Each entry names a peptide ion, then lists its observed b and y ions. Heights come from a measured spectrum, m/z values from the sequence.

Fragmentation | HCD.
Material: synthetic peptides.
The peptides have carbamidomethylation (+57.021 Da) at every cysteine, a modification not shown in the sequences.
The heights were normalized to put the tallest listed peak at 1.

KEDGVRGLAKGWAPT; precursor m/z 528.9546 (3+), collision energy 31
* 120.066=0.05 y1
* 217.118=1.00 y2
* 288.155=0.07 y3
* 373.172=0.04 b3
* 527.804=0.03 b10^2
* 556.315=0.04 b11^2
* 606.846=0.08 y12^2
* 649.354=0.09 b12^2
* 664.359=0.10 y13^2
* 684.873=0.54 b13^2
* 685.363=0.39 b6
* 728.881=0.22 y14^2
* 742.384=0.01 b7
* 855.468=0.01 b8
* 926.505=0.04 b9
* 1054.600=0.01 b10

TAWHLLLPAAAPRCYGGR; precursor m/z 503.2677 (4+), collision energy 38
* 173.092=0.05 b2
* 175.119=0.12 y1
* 232.140=0.03 y2
* 392.529=0.06 y11^3
* 433.208=0.11 y7^2
* 468.727=0.10 y8^2
* 496.230=0.15 b4
* 504.246=0.34 y9^2
* 539.764=0.72 y10^2
* 588.291=1.00 y11^2
* 609.314=0.24 b5
* 612.256=0.06 y5
* 644.833=0.08 y12^2
* 701.375=0.07 y13^2
* 722.398=0.22 b6
* 757.917=0.08 y14^2
* 835.482=0.05 b7

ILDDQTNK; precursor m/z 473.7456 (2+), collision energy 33
* 147.113=0.03 y1
* 227.175=0.12 b2
* 261.156=0.16 y2
* 362.203=0.17 y3
* 457.229=0.02 b4
* 490.262=0.12 y4
* 605.289=0.20 y5
* 720.316=1.00 y6
* 833.400=0.60 y7

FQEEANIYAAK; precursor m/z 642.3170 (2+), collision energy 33
* 147.113=0.19 y1
* 218.150=0.19 y2
* 276.134=0.73 b2
* 289.187=0.33 y3
* 405.177=0.11 b3
* 452.250=0.51 y4
* 534.219=0.02 b4
* 565.334=0.13 y5
* 679.377=0.20 y6
* 719.299=0.02 b6
* 750.414=0.27 y7
* 832.384=0.03 b7
* 879.457=0.33 y8
* 1008.500=1.00 y9
* 1136.558=0.03 y10

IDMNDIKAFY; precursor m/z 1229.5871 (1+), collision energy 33
* 229.118=0.13 b2
* 329.150=0.07 y2
* 360.159=0.07 b3
* 474.202=0.17 b4
* 528.282=0.47 y4
* 589.229=1.00 b5
* 641.366=0.11 y5
* 702.313=0.15 b6
* 901.445=0.54 b8
* 1001.476=0.04 y8
* 1048.513=0.17 b9